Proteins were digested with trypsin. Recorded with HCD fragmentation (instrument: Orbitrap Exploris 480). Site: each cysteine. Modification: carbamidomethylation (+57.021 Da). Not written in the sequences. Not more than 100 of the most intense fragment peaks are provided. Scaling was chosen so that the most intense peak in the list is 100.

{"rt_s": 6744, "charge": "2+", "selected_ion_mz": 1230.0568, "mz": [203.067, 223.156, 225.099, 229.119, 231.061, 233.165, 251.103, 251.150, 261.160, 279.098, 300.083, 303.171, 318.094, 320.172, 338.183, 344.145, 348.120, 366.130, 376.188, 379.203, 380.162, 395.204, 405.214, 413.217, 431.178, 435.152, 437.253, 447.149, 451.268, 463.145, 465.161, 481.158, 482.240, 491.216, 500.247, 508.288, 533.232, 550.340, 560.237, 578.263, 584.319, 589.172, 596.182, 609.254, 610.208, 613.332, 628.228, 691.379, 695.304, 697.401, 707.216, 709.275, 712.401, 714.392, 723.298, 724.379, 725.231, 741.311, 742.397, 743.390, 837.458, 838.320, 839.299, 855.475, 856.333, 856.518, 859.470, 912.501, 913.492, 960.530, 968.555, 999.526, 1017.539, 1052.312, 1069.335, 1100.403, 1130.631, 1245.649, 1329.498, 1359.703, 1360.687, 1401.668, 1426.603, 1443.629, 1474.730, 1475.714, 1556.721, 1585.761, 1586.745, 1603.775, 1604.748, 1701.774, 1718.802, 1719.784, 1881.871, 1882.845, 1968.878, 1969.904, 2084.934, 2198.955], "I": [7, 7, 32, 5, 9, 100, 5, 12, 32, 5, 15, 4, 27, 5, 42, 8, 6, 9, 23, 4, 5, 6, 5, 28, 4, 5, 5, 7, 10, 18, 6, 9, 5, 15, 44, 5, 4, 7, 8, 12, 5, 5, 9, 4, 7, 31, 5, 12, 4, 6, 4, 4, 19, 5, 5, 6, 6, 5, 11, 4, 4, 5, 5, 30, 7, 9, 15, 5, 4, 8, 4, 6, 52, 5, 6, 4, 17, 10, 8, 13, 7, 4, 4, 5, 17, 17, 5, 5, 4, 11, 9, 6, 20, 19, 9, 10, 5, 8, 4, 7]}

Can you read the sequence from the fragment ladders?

The precursor m/z of 1230.0568 at charge 2+ translates to a neutral mass of 2458.099 Da.

y series read C-terminus first; origin at water plus a proton (19.018):
y 413.217: +394.199 = residues not identified by this step
y 500.247: +87.030 = S
y 613.332: +113.085 = L/I
y 712.401: +99.069 = V
y 859.470: +147.069 = F
y 960.530: +101.060 = T
y 1017.539: +57.009 = G
y 1130.631: +113.092 = L/I
y 1245.649: +115.018 = D
y 1359.703: +114.054 = N
y 1474.730: +115.027 = D
y 1603.775: +129.045 = E
y 1718.802: +115.027 = D
y 1881.871: +163.069 = Y
y 2198.955: +317.084 = residues not identified by this step
Difference between MH+ and the last y ion: 260.15 = possibly F + L/I

b fragments, read from the N-terminus, starting with one proton (1.007):
b2 261.160: +260.153 = possibly F + L/I
b3 376.188: +115.028 = D
b4 491.216: +115.028 = D
b6 741.311: +250.095 = possibly S + Y
b7 856.333: +115.022 = D
b9 1100.403: +244.070 = possibly D + E, or M(+15.99) + P

b 491.216 plus y 1881.871 differs from the neutral mass plus two protons by 87.03 = S

Partial sequence: <gap 260.153>DDSYDEDNDLGTFVLS<gap 394.199>. L stands for leucine or isoleucine, which have the same mass.

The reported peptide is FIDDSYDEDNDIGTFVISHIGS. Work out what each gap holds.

260.153: FI, 260.152 by calculation
394.199: HIGS, 394.196 by calculation
The peptide's calculated mass is 2458.081 Da.

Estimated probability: 0.90
Ions assigned:
| m/z | ion |
|---|---|
| 233.165 | a2 |
| 1017.539 | y10 |
| 500.247 | y5 |
| 338.183 | ISH internal |
| 261.160 | b2 |
| 225.099 | SH internal |
| 613.332 | y6 |
| 413.217 | y4 |
| 318.094 | DDS internal |
| 376.188 | b3 |
| 1718.802 | y16 |
| 712.401 | y7 |
| 1474.730 | y14 |
| 1130.631 | y11 |
| 859.470 | y8 |
| 491.216 | b4 |
| 300.083 | DDS-18 internal |
| 1359.703 | y13 |
| 251.150 | HI internal |
| 1603.775 | y15 |
| 451.268 | ISHI internal |
| 1245.649 | y12 |
| 481.158 | DDSY internal |
| 366.130 | DSY internal |
| 1881.871 | y17 |
| 231.061 | DD internal |
| 1329.498 | b11 |
| 560.237 | b5-18 |
| 960.530 | y9 |
| 344.145 | IDD internal |
| 223.156 | HI-28 internal |
| 856.333 | b7 |
| 203.067 | DS internal |
| 2198.955 | y20 |
| 999.526 | y10-18 |
| 348.120 | DSY-18 internal |
| 395.204 | y4-18 |
| 1701.774 | y16-17 |
| 723.298 | b6-18 |
| 741.311 | b6 |
| 1585.761 | y15-18 |
| 405.214 | GTFV internal |
| 279.098 | YD internal |
| 229.119 | ID internal |
| 437.253 | VISH internal |
| 1968.878 | y18 |
| 838.320 | b7-18 |
| 320.172 | ISH-18 internal |
| 251.103 | SY internal |
| 482.240 | y5-18 |
| 1586.745 | y15-17 |
| 431.178 | IDDS internal |
| 1100.403 | b9 |